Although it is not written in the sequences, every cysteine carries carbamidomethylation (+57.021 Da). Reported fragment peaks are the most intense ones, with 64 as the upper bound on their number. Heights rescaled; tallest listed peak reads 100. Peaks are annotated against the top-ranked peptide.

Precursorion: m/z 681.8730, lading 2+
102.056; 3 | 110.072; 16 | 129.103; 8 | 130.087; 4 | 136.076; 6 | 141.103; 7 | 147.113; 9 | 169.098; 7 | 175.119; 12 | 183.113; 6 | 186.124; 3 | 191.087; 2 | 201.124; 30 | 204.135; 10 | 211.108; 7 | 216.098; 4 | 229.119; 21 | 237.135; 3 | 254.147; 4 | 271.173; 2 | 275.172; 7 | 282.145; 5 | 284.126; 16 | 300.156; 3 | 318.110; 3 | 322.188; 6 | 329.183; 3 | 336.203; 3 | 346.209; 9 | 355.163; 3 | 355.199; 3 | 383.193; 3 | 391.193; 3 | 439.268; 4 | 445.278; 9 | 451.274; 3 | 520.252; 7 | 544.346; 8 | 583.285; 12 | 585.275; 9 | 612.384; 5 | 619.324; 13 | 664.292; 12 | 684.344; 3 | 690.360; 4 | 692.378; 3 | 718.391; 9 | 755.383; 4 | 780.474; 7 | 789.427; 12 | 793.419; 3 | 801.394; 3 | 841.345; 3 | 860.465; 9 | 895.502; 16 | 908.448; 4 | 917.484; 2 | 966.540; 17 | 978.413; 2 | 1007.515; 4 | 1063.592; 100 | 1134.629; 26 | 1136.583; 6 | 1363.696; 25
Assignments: 147.11 is y1 +K, 204.14 is y2 +G, 275.17 is y3 +A, 346.21 is y4 +A, 445.28 is y5 +V, 544.35 is y6 +V, 780.47 is y8 +VH, 895.50 is y9 +D, 966.54 is y10 +A, 1063.59 is y11 +P, 1134.63 is y12 +A, 229.12 is b2 +EV, 300.16 is b3 +A, 129.10 is y1-H2O, 130.09 is y1-NH3, 186.12 is y2-H2O, 329.18 is y4-NH3, 211.11 is b2-H2O, 282.15 is b3-H2O, 801.39 is b8-H2O, 102.06 is a1, 201.12 is a2, 141.10 is int AP-CO, 169.10 is int AP, 237.14 is int VH, 284.13 is int PAD, 336.20 is int VHV, 355.16 is int APAD, 383.19 is int PADV, 520.25 is int PADVH, 619.32 is int PADVHV, 110.07 is imm H
Putative peptide: EVAPADVHVVAAGK, high
Modified residues: none | Elemental formula: C60H99N17O19 | Monoisotopic mass: 1361.7303 Da | Bond coverage: 11 of 13 | Protein's organism: Streptomyces rimosus | Observed mass: 1361.731 Da | Residues the ladder does not order: E1-V2, V7-H8

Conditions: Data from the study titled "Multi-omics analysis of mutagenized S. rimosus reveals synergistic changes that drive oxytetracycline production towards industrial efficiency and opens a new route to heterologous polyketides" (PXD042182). Sample species: Streptomyces rimosus subsp. rimosus. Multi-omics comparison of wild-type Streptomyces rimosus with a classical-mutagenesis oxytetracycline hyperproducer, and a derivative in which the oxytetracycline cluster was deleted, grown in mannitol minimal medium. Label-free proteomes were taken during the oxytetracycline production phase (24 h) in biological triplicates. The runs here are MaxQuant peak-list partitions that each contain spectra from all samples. Recorded for this sample: material: cells. Proteins were cut into peptides with trypsin. Run on Q Exactive HF. The software merged each recognised isotope cluster into one peak at charge 1.